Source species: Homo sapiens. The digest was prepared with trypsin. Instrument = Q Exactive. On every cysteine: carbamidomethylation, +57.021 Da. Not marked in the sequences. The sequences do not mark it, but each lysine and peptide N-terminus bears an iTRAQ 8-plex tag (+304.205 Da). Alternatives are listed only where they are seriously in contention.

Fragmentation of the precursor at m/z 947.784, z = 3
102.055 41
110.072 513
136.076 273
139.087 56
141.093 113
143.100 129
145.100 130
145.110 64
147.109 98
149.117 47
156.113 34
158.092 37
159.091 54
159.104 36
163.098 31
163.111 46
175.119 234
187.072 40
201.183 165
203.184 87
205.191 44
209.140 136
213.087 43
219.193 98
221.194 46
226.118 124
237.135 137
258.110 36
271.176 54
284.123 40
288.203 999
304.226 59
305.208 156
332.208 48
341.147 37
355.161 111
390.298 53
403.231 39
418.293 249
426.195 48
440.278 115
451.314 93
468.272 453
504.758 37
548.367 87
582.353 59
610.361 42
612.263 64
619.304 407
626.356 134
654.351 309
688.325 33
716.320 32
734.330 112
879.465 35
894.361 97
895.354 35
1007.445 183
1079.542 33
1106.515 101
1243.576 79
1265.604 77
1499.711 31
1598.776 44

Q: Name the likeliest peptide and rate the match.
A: YWPQEAGEYAVHVLCN[Deamidated]SEDIR (confidence 99%)

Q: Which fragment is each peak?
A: 102.055 -> E immonium, 110.072 -> H immonium, 136.076 -> Y immonium, 158.092 -> y(1)-NH3, 159.091 -> W immonium, 175.119 -> y(1), 187.072 -> int(GE), 209.140 -> int(VH-CO), 226.118 -> int(PQ), 237.135 -> int(VH), 258.110 -> int(QE), 271.176 -> y(2)-NH3, 288.203 -> y(2), 355.161 -> int(PQE), 403.231 -> y(3), 426.195 -> int(PQEA), 440.278 -> a(1), 468.272 -> b(1), 612.263 -> int(PQEAGE), 619.304 -> y(5), 626.356 -> a(2), 654.351 -> b(2), 716.320 -> y(6)-H2O, 734.330 -> y(6), 879.465 -> b(4), 894.361 -> y(7), 1007.445 -> y(8), 1079.542 -> b(6), 1106.515 -> y(9), 1243.576 -> y(10), 1265.604 -> b(8), 1499.711 -> b(10), 1598.776 -> b(11)

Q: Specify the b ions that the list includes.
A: b1, b2, b4, b6, b8, b10 and b11.

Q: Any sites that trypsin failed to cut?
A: No site was missed.

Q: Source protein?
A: Filamin-A (FLNA, P21333), residues 635 to 655.